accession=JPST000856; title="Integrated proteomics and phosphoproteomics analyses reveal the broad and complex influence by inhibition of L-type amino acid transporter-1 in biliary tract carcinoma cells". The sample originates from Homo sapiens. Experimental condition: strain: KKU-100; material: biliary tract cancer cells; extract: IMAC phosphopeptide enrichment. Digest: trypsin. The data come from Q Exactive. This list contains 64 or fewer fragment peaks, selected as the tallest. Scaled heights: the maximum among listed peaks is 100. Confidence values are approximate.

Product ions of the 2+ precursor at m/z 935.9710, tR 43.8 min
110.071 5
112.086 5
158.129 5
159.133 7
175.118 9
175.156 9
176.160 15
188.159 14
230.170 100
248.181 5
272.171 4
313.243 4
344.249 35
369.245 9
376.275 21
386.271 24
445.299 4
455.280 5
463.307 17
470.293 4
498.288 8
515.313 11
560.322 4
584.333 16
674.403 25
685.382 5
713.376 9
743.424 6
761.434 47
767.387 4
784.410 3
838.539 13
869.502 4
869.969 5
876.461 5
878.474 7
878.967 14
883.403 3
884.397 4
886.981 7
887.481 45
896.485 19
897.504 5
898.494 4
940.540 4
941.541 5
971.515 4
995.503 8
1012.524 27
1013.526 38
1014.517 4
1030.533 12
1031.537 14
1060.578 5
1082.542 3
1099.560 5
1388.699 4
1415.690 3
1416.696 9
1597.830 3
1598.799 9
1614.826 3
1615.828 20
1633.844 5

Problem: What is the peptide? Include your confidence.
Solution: [+229.1629]-RES[+79.9663]EALDSPNSK[+229.1629] - 99%

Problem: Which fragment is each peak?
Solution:
imm. R-NH3 112.086
tag ion 230.170
y1 376.275
b1 386.271
y2-H2O 445.299
y2 463.307
b2-NH3 498.288
b2 515.313
y3-NH3 560.322
b3-H3PO4 584.333
y4 674.403
b4-H3PO4 713.376
y5-H2O 743.424
y5 761.434
b5-H3PO4 784.410
y6 876.461
precursor-H3PO4++ 886.981
b6-H3PO4 897.504
b7-H3PO4 1012.524
y8 1060.578
b8-H3PO4 1099.560

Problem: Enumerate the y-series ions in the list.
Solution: y1, y2, y4, y5, y6 and y8.